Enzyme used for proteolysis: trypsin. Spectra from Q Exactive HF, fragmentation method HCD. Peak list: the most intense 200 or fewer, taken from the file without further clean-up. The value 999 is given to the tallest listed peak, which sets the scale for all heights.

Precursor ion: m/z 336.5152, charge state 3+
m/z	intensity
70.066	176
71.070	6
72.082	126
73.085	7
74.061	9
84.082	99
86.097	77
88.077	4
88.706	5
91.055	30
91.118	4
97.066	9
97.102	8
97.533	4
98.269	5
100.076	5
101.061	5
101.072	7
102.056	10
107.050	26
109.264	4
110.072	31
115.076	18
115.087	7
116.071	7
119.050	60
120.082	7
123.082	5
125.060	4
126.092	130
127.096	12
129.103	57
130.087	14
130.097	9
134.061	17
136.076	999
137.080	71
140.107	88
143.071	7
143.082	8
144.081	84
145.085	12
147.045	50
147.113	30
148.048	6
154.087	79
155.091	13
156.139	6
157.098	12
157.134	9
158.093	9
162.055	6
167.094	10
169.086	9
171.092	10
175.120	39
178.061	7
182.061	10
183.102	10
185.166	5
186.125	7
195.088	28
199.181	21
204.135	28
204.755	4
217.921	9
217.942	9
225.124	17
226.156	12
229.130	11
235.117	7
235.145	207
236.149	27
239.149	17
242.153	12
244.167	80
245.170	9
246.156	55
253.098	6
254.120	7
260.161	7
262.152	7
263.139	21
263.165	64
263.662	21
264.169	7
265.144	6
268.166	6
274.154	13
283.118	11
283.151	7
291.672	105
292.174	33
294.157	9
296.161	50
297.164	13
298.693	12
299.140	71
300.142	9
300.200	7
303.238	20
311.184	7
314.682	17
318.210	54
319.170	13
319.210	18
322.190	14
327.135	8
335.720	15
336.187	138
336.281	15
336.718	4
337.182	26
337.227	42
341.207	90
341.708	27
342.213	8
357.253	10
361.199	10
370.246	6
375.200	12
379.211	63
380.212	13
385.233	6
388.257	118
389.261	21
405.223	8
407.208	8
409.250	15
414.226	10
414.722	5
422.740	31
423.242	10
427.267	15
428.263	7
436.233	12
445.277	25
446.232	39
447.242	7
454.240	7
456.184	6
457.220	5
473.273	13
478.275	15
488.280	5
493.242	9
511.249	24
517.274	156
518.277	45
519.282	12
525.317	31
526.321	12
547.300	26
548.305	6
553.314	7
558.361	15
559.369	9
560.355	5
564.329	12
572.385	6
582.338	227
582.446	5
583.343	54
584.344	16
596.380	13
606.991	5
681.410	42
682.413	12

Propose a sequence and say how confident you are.
YYVGHK[Propionyl]GK
Estimated confidence: 90%
Next best: none in contention

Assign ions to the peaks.
72.08 is V immonium; 73.09 is V immonium iso1; 74.06 is y(1)++; 84.08 is K-NH3 immonium; 110.07 is H immonium; 129.10 is y(1)-H2O; 130.09 is y(1)-NH3; 136.08 is Y immonium; 137.08 is Y immonium iso1; 147.11 is y(1); 157.10 is int(VG); 167.09 is int(GH-CO); 186.13 is y(2)-H2O; 195.09 is int(GH); 204.14 is y(2); 235.15 is int(YV-CO); 236.15 is int(YV-CO) iso1; 263.14 is int(YV); 263.17 is y(4)++; 291.67 is y(5)++; 292.17 is y(5)++ iso1; 294.16 is int(VGH); 299.14 is a(2); 300.14 is a(2) iso1; 322.19 is int(HK[Propionyl]); 327.14 is b(2); 341.21 is y(6)++; 341.71 is y(6)++ iso1; 370.25 is y(3)-H2O; 379.21 is int(GHK[Propionyl]); 380.21 is int(GHK[Propionyl]) iso1; 388.26 is y(3); 389.26 is y(3) iso1; 414.23 is y(7)-NH3++; 422.74 is y(7)++; 423.24 is y(7)++ iso1; 436.23 is int(GHK[Propionyl]G); 457.22 is int(YVGH); 478.28 is int(VGHK[Propionyl]); 525.32 is y(4); 526.32 is y(4) iso1; 582.34 is y(5); 583.34 is y(5) iso1; 584.34 is y(5) iso2; 681.41 is y(6); 682.41 is y(6) iso1

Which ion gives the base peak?
m/z 136.076 is due to Y immonium, that is, the immonium ion of tyrosine.

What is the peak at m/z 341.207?
What appears at m/z 341.207 is y(6)++, namely the last 6 residues (VGHKGK), charge 2+.